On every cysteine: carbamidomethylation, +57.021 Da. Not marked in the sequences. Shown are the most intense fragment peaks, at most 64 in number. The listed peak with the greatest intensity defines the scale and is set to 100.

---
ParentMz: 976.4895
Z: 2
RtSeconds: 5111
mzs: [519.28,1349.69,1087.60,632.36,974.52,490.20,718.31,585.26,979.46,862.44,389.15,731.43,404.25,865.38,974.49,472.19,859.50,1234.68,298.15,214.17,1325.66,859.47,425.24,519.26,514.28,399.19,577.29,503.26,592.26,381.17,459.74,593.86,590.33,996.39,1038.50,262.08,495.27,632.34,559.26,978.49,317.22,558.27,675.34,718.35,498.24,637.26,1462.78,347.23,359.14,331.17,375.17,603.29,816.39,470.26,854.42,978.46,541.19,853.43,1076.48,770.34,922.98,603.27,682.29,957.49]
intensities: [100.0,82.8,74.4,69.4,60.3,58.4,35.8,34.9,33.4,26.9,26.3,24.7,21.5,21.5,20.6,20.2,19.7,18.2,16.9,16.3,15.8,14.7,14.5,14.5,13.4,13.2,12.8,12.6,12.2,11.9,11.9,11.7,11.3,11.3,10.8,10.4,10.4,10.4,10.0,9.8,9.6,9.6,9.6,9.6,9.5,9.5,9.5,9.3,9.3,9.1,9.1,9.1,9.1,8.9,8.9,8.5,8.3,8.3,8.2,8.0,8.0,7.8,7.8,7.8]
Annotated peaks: 317.22 y_3+, 404.25 y_4+, 519.28 y_5+, 632.36 y_6+, 731.43 y_7+, 859.50 y_8+, 974.52 y_9+, 1087.60 y_10+, 1234.68 y_11+, 1349.69 y_12+, 675.34 y_12++, 1462.78 y_13+, 862.44 y_15++, 389.15 b_3+, 490.20 b_4+, 603.27 b_5+, 718.31 b_6+, 865.38 b_7+, 978.46 b_8+, 957.49 y_9-NH3+, 853.43 y_15-H2O++, 472.19 b_4-H2O+, 585.26 b_5-H2O+, 262.08 internal CT, 375.17 internal LCT
Peptide call: DLCTLDFLDQVIDSGIK
ID confidence: 99%
Modified residues: only the fixed ones | Elemental formula: C85H138N20O30S | Matched intensity: 63% | Backbone bonds with an ion: 13 of 16 | Order not shown by the fragments: D1-L2, G15-K17

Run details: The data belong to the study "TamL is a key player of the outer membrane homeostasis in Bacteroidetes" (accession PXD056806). This one is from Flavobacterium johnsoniae. The digest was prepared with trypsin. MS used: timsTOF Pro.